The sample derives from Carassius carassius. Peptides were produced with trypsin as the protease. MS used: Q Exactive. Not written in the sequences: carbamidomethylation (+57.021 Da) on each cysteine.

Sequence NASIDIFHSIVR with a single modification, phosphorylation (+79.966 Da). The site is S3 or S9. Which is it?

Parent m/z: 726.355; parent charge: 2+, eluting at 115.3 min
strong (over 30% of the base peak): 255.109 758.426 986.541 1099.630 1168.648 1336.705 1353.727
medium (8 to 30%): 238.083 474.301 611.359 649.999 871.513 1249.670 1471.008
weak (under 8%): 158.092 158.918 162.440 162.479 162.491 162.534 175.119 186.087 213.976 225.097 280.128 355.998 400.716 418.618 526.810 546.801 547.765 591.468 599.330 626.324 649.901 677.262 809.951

The position is S3, as in NAS[Phospho]IDIFHSIVR. Ion evidence (y6 at 758.426, y8 at 986.541 and y9 at 1099.630) fits S3, not S9.

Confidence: 0.99
Ions assigned:
- a2, 158.092
- y1, 175.119
- b2, 186.087
- int. HS, 225.097
- b3-98, 255.109
- y4, 474.301
- y5, 611.359
- b6-17, 677.262
- y6, 758.426
- y7, 871.513
- y8, 986.541
- y9, 1099.630
- y10-98, 1168.648